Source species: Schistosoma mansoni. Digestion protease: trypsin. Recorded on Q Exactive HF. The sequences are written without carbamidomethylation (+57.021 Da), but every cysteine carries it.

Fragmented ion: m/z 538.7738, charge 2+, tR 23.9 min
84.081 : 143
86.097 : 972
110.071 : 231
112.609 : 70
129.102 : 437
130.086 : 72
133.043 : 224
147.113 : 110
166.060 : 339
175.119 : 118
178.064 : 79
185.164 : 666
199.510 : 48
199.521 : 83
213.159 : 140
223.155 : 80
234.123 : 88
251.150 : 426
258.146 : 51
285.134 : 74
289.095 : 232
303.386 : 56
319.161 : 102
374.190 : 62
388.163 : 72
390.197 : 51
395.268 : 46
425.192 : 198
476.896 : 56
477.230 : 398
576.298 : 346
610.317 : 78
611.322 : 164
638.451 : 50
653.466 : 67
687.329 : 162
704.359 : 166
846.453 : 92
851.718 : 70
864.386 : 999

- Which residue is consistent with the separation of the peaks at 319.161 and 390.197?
  Observed 71.036, residue mass 71.037, matched to alanine (A).

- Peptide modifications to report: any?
  Negative.

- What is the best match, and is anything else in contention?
    VICQVSAGDK | 0.99

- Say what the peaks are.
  {"y1": 147.11, "y3": 319.16, "y4": 390.20, "y5": 477.23, "y6": 576.30, "y7": 704.36, "y8": 864.39, "b2": 213.16, "y1-18": 129.10, "y1-17": 130.09, "y7-17": 687.33, "a2": 185.16, "int(VSA)": 258.15, "int(CQ)": 289.10, "int(CQV)": 388.16, "imm K-17": 84.08, "imm L/I": 86.10, "imm C(cam)": 133.04}

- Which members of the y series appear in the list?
  y1, y3, y4, y5, y6, y7 and y8.